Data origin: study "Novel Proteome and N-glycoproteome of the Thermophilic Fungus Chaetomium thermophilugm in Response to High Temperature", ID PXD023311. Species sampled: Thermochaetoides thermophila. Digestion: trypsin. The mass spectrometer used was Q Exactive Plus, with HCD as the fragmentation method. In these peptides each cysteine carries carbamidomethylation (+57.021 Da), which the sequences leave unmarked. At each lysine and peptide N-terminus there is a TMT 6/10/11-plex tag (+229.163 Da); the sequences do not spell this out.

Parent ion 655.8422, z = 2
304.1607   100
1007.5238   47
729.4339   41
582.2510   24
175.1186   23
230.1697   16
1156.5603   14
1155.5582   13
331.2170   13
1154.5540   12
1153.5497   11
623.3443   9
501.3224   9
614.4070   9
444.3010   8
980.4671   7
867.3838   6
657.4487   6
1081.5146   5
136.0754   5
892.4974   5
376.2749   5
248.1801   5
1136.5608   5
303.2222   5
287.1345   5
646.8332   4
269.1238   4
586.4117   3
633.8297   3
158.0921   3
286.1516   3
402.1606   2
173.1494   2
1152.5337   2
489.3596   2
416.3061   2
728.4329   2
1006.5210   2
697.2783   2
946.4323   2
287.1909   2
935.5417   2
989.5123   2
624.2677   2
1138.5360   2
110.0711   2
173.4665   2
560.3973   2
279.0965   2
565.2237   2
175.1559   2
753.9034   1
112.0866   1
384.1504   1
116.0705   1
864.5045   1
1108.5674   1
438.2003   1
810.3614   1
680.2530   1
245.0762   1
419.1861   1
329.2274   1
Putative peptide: TLGLDYDER (confidence 0.99)
PTMs: only the fixed ones | Molecular formula: C54[13C]4H92N13[15N]O20 | Monoisotopic mass: 1309.6717 Da | Explained intensity: 75% | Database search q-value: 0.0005 | Taxon: Chaetomium thermophilum | Observed mass: 1309.670 Da
What each peak is:
  112.0866 R-NH3 immonium
  136.0754 Y immonium
  158.0921 y1-NH3
  175.1186 y1
  230.1697 intact tag
  245.0762 int(DE)
  279.0965 int(DY)
  286.1516 y2-H2O
  287.1345 y2-NH3
  303.2222 a1
  304.1607 y2
  331.2170 b1
  402.1606 y3-NH3
  416.3061 a2
  419.1861 y3
  444.3010 b2
  501.3224 b3
  565.2237 y4-NH3
  582.2510 y4
  586.4117 a4
  614.4070 b4
  646.8332 p-H2O²⁺
  680.2530 y5-NH3
  697.2783 y5
  729.4339 b5
  810.3614 y6
  864.5045 a6
  867.3838 y7
  892.4974 b6
  980.4671 y8
  989.5123 b7-H2O
  1007.5238 b7
  1108.5674 a8
  1136.5608 b8